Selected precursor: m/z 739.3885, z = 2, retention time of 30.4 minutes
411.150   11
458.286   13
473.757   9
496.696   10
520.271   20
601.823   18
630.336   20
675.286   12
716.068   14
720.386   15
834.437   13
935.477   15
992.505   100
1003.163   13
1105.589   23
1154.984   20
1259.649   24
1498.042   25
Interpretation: FAGPLGTNSISTNAK
Estimated confidence: 0.99
Other possibilities: none in contention
Modified residues: none
Calculated monoisotopic mass: 1476.7573 Da
Error: +3.5 ppm
Matched intensity: 66%
Backbone bonds with an ion: 8 of 14
Measured neutral mass: 1476.762 Da
Residues whose order the peaks leave open: F1-A2, S9-I10, S11-K15
Peak identities: 520.271 -> y5 | 601.823 -> y12 2+ | 630.336 -> y13 2+ | 720.386 -> y7 | 834.437 -> y8 | 935.477 -> y9 | 992.505 -> y10 | 1105.589 -> y11 | 1259.649 -> y13

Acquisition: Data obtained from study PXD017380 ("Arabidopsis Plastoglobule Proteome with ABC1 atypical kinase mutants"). Source organism: Arabidopsis thaliana. The digestion used trypsin. Acquisition was done on Q Exactive.